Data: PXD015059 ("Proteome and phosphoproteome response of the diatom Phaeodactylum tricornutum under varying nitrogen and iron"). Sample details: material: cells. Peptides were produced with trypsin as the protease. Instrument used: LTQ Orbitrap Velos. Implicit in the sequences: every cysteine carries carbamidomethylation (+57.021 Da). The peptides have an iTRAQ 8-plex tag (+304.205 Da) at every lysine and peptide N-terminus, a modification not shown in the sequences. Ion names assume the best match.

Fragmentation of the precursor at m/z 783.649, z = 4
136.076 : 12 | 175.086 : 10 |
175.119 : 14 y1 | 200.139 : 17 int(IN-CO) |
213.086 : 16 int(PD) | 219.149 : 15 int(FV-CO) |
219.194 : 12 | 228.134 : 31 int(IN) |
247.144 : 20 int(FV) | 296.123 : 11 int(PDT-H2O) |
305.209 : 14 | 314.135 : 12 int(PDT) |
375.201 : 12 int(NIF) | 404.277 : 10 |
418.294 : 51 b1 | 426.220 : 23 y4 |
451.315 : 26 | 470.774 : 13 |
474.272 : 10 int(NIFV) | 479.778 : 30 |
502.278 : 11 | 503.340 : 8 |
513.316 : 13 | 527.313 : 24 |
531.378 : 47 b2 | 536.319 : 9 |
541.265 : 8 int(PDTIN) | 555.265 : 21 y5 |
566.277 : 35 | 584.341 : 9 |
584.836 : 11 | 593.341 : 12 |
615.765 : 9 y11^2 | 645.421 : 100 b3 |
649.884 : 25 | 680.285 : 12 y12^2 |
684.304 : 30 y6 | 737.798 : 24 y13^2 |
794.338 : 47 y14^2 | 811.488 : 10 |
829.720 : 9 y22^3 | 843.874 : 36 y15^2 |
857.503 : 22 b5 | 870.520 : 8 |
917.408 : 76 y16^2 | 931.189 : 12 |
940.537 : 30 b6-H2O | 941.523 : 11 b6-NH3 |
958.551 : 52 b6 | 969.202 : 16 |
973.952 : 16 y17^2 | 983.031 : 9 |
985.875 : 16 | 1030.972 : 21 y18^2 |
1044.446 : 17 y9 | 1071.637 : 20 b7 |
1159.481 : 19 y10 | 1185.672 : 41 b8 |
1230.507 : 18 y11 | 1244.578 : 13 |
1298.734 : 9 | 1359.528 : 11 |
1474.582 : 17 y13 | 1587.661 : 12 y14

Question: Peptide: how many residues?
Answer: Length: 25 residues.

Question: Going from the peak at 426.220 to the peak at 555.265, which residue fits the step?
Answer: The step is 129.045; glutamate (E) has residue mass 129.043 and matches it.

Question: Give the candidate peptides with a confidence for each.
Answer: IINPDTINIFVLDEADNM(+15.99)VEEGGHR, high, 99%

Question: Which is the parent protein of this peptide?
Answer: RNA helicase (PTTT1_LOCUS26419, A0A8J9TE44), residues 156 to 180.

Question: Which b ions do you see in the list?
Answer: b1, b2, b3, b5, b6, b7 and b8.

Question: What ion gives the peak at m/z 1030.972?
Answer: The m/z 1030.972 peak is y18^2, meaning the last 18 residues (NIFVLDEADNMVEEGGHR), charge 2+.

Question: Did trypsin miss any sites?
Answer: No missed sites.